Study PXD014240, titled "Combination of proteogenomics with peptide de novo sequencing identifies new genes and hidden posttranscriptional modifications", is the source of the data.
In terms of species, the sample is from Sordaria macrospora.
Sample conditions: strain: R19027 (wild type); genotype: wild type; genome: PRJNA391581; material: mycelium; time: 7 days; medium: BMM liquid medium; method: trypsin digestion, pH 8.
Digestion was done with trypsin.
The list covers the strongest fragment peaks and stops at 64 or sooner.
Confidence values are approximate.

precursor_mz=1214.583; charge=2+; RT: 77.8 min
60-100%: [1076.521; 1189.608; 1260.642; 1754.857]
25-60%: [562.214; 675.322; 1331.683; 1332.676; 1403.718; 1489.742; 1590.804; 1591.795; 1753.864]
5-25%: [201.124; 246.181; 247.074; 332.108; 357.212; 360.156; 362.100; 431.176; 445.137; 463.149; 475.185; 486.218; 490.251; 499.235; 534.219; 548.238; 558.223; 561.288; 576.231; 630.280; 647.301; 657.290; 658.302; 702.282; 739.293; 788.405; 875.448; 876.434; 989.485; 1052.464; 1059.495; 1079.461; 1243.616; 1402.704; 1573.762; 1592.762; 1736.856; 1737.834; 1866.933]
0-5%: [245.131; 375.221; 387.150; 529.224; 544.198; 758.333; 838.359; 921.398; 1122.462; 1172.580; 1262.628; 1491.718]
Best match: VTDDMIYTSAAALSNSLNADEVK
ID confidence: 99%
Close rivals: none close
Modifications: none; Chemical formula: C102H166N26O40S; Calculated monoisotopic mass: 2427.1475 Da; Cleavages seen: 18 of 22; Organism: Sordaria macrospora
Fragment matches: b2 at 201.124 | MI internal at 245.131 | y2 at 246.181 | DM internal at 247.074 | TDD internal at 332.108 | y3-H2O at 357.212 | DMI internal at 360.156 | DDM internal at 362.100 | y3 at 375.221 | b4 at 431.176 | TDDM internal at 463.149 | DDMI internal at 475.185 | y4 at 490.251 | a5 at 534.219 | b5-H2O at 544.198 | y5 at 561.288 | b5 at 562.214 | b6-H2O at 657.290 | y6-NH3 at 658.302 | y6 at 675.322 | y7 at 788.405 | b7 at 838.359 | y8 at 875.448 | b8-H2O at 921.398 | y9 at 989.485 | y10-NH3 at 1059.495 | y10 at 1076.521 | b10-H2O at 1079.461 | y11-NH3 at 1172.580 | y11 at 1189.608 | y12-NH3 at 1243.616 | y12 at 1260.642 | y13 at 1331.683 | y13 isotope at 1332.676 | y14 at 1402.704 | y14 isotope at 1403.718 | y15 at 1489.742 | y16-NH3 at 1573.762 | y16 at 1590.804 | y16 isotope at 1591.795 | y17-NH3 at 1736.856 | b17 at 1753.864 | y18 at 1866.933